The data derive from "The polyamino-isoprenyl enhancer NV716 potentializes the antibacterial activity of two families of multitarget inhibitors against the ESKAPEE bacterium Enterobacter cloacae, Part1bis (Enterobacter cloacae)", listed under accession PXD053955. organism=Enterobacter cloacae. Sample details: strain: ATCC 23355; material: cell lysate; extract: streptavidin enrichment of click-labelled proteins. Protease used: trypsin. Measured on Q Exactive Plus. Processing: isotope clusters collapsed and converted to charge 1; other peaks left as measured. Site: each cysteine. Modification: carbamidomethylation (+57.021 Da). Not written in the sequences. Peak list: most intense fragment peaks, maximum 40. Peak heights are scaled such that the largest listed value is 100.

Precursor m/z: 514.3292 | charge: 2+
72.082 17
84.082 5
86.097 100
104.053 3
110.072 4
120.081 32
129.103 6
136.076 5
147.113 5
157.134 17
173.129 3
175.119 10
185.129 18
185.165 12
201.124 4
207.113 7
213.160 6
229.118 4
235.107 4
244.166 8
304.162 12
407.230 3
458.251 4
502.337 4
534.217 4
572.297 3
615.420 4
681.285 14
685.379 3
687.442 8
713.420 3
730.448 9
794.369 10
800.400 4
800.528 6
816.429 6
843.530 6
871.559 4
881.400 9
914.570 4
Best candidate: IAIDILK(+43.01)AK (confidence 90%)
Modifications: carbamylation on K7; Formula: C47H86N12O13; Backbone bonds with an ion: 6 of 8; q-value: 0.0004; Source protein: Uridine kinase (udk, A0A0M7DEK2); Species: Enterobacter cloacae; Precursor neutral mass: 1026.644 Da; Order taken from the database: L6-A8
Fragment ions:
147.113 y1
502.337 y4
615.420 y5
730.448 y6
843.530 y7
914.570 y8
185.129 b2
129.103 y1-H2O
201.124 y2-NH3
713.420 y6-NH3
157.134 a2
229.118 int. ID
84.082 immonium K-NH3
86.097 immonium L/I